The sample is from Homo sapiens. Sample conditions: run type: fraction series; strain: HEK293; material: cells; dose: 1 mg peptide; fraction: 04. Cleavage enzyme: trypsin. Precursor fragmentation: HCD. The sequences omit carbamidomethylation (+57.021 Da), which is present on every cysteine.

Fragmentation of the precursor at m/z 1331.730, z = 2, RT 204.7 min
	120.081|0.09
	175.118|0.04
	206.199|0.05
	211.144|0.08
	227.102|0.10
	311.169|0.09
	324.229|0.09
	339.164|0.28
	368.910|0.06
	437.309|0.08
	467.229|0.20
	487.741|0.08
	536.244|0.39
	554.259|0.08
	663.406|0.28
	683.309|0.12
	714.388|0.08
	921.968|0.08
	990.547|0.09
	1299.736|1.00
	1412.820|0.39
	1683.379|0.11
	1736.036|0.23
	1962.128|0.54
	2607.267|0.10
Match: (pyro)-QNLQSFPEPLIIPVLYLTSLTHR, probable
Mods: cyclisation to pyroglutamate on the N-terminus; Organism: Homo sapiens; Measured neutral mass: 2661.445 Da; Residues the ladder does not order: Q1-L3, P7-E8, P9-I11, P13-L15, Y16-L17, T18-H22
Annotation:
1299.736	y11
1962.128	y17
1412.820	y12
536.244	b5-H2O
339.164	b3
663.406	PEPLII internal
1736.036	y15
467.229	b4
683.309	b6-H2O
227.102	PE internal
311.169	a3
120.081	immonium F
324.229	PLI internal
990.547	y8
211.144	PL internal
554.259	b5
437.309	PLII internal
714.388	y6
175.118	y1